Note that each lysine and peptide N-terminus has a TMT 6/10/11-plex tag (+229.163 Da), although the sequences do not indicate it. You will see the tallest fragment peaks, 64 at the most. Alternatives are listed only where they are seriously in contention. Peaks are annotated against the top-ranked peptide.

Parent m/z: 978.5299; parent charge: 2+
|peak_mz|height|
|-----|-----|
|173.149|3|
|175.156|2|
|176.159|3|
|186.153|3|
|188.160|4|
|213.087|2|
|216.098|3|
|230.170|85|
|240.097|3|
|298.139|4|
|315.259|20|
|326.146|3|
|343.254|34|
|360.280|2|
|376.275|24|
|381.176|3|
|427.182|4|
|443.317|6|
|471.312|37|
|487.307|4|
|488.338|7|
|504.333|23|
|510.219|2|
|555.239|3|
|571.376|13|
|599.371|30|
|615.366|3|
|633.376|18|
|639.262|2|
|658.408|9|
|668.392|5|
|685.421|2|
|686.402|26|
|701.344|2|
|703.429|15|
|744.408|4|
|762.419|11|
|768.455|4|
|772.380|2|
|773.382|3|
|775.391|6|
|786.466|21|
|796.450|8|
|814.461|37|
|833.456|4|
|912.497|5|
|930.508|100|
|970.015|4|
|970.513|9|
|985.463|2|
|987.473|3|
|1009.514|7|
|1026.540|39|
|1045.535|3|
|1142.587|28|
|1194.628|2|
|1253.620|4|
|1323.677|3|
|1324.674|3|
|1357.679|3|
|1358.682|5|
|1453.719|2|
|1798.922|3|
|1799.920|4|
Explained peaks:
y1: 376.275
y2: 504.333
y3: 633.376
y4: 762.419
y5: 833.456
y6: 930.508
y7: 1045.535
y8: 1142.587
y10: 1357.679
b1: 343.254
b2: 471.312
b3: 599.371
b4: 686.402
b5: 814.461
b7: 1026.540
b9: 1194.628
b10: 1323.677
y2-NH3: 487.307
y3-H2O: 615.366
y4-H2O: 744.408
y6-H2O: 912.497
y9-NH3: 1253.620
b4-H2O: 668.392
b5-H2O: 796.450
b7-NH3: 1009.514
a1: 315.259
a2: 443.317
a3: 571.376
a4: 658.408
a5: 786.466
parent-NH3^2: 970.015
int. PD: 213.087
int. QS: 216.098
int. PAE: 298.139
int. PDPA: 381.176
int. PAEE: 427.182
int. PDPAE: 510.219
int. PAEEQ: 555.239
int. PDPAEE: 639.262
intact tag: 230.170
parent-NH3^2 13C: 970.513
b10 13C: 1324.674
y10 13C: 1358.682
Call: LQQSQPDPAEEQK [confident, 99%]
Calculated monoisotopic mass: 1955.0366 Da
Precursor error: +4.4 ppm
Source protein: RH17559p (Tom5, Q8IRD0)
Position in protein: 4-16
Observed mass: 1955.045 Da

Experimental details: Organism of origin: Drosophila melanogaster. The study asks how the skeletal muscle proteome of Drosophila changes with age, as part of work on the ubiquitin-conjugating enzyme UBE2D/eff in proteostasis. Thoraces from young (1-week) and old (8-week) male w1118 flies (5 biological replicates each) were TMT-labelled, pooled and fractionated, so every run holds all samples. Thoraces (50 per sample) homogenised in 8 M urea, LysC/trypsin digestion, TMT 10-plex labelling, pooled, basic pH reverse-phase fractionation, acidic pH C18 nanoLC-MS/MS on Orbitrap Fusion, data-dependent HCD. Proteins were proteolysed with trypsin. These are HCD spectra acquired on Orbitrap Fusion.